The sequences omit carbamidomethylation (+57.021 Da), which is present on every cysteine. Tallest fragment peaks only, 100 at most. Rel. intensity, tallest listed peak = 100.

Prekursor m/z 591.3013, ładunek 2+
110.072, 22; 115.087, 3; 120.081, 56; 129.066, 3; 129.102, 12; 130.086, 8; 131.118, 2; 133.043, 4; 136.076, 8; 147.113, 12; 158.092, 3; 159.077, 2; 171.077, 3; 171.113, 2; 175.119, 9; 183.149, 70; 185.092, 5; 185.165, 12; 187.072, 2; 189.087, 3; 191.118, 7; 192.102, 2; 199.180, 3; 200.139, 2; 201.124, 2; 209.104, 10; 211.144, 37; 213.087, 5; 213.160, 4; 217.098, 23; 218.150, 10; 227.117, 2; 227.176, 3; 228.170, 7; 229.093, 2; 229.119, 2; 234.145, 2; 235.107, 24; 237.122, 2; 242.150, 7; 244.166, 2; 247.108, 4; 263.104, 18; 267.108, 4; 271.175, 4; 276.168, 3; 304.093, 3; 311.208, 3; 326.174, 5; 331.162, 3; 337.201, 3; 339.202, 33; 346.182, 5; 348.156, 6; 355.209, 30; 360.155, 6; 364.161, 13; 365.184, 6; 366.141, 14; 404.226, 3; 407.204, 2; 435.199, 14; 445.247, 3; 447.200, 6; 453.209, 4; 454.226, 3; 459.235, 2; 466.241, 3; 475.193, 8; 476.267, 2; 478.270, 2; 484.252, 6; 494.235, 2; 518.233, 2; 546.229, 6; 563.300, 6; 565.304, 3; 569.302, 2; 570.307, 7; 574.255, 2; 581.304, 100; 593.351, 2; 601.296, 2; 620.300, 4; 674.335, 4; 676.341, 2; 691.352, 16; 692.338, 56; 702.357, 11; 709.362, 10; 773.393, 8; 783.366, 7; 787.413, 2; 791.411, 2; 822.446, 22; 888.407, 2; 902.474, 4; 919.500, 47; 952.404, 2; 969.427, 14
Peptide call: FDPLQPEHAK
Match probability: 99%
Competing matches: none
Mods: none; Elemental formula: C54H80N14O16; Mass error: +0.3 ppm; Cleavages seen: 8 of 9; Measured neutral mass: 1180.588 Da
Annotation: [(147.113, "y1"), (218.150, "y2"), (355.209, "y3"), (484.252, "y4"), (581.304, "y5"), (709.362, "y6"), (822.446, "y7"), (919.500, "y8"), (263.104, "b2"), (360.155, "b3"), (601.296, "b5"), (129.102, "y1-H2O"), (130.086, "y1-NH3"), (200.139, "y2-H2O"), (201.124, "y2-NH3"), (337.201, "y3-H2O"), (466.241, "y4-H2O"), (691.352, "y6-H2O"), (692.338, "y6-NH3"), (346.182, "y6-H2O++"), (902.474, "y8-NH3"), (235.107, "a2"), (183.149, "internal PL-CO"), (185.092, "internal DP-CO"), (209.104, "internal HA"), (211.144, "internal PL"), (213.087, "internal DP"), (242.150, "internal LQ"), (267.108, "internal EH"), (339.202, "internal PLQ"), (364.161, "internal PEH"), (435.199, "internal PEHA"), (702.357, "internal PLQPEH"), (110.072, "Imm-H"), (120.081, "Imm-F")]

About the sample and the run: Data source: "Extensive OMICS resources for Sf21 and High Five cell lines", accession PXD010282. Species in the dataset: Spodoptera frugiperda and Trichoplusia ni. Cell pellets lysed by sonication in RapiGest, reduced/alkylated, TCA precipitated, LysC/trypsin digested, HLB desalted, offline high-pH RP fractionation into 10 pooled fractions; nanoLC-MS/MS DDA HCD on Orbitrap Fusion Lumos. enzyme=trypsin. Note that fragments of known charge are reported as if singly charged.